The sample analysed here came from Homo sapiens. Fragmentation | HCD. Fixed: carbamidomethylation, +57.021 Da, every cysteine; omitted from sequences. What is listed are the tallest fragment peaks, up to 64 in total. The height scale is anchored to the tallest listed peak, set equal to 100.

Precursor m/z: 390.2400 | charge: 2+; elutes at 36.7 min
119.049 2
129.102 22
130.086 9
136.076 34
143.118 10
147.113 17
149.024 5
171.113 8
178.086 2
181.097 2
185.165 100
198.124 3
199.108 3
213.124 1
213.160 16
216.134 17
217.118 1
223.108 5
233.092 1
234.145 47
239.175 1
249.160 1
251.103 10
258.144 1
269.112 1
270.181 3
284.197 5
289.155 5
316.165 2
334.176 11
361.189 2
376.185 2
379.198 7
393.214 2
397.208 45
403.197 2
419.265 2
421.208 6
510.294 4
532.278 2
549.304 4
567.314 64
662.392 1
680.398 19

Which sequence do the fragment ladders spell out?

Precursor: m/z 390.2400; charge: 2+; neutral mass: 778.465 Da.

For the y series, read from the C-terminus and start from water plus a proton (19.018):
y1 147.113: +128.095 = K
y2 234.145: +87.032 = S
y3 397.208: +163.063 = Y
y4 510.294: +113.086 = L/I
y5 567.314: +57.020 = G
y6 680.398: +113.084 = L/I
Gap between the last y ion and the whole peptide (MH+): 99.07 = V

b series, N-terminal residue first, counted from a proton (1.007):
b2 213.160: +212.153 = a gap (could be L/I + V, in either order)
b3 270.181: +57.021 = G

Sequence matched: VLGIYSK (theoretical mass 778.459 Da). The ladders do not distinguish L from I.

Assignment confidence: high
Ions assigned:
129.102,y1-H2O
130.086,y1-NH3
136.076,immonium Y
143.118,internal-LG-CO
147.113,y1
171.113,internal-LG
185.165,a2
213.160,b2
216.134,y2-H2O
217.118,y2-NH3
223.108,internal-YS-CO
233.092,internal-YS-H2O
234.145,y2
251.103,internal-YS
270.181,b3
284.197,internal-LGI
334.176,internal-GIY
379.198,y3-H2O
397.208,y3
421.208,internal-GIYS
510.294,y4
549.304,y5-H2O
567.314,y5
662.392,y6-H2O
680.398,y6